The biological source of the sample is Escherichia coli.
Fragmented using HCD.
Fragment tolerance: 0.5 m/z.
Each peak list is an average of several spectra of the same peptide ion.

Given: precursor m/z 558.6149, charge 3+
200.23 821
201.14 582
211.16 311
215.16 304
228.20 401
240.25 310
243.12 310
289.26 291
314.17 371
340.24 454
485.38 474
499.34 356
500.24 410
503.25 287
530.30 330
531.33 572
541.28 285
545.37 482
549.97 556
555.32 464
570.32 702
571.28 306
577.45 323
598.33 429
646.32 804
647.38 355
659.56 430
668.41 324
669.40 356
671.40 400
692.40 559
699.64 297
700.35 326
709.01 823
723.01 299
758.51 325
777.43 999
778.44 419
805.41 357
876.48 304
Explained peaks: 289.26 is y_3 +AAK, 531.33 is y_5 +LE, 646.32 is y_6 +D, 777.43 is y_7 +M, 503.25 is y_9++ +N(+0.98)I, 669.40 is b_6, 647.38 is y_6 isotope, 778.44 is y_7 isotope
ID: N(+0.98)LPIETN(+0.98)IMDLEAAK
Assignment confidence: 90%
Calculated monoisotopic mass: 1672.8230 Da; Bonds covered: 5 of 14; Protein's organism: Escherichia coli; Stretches of unproven order: N1-T6, N7-I8, L11-E12, A13-K15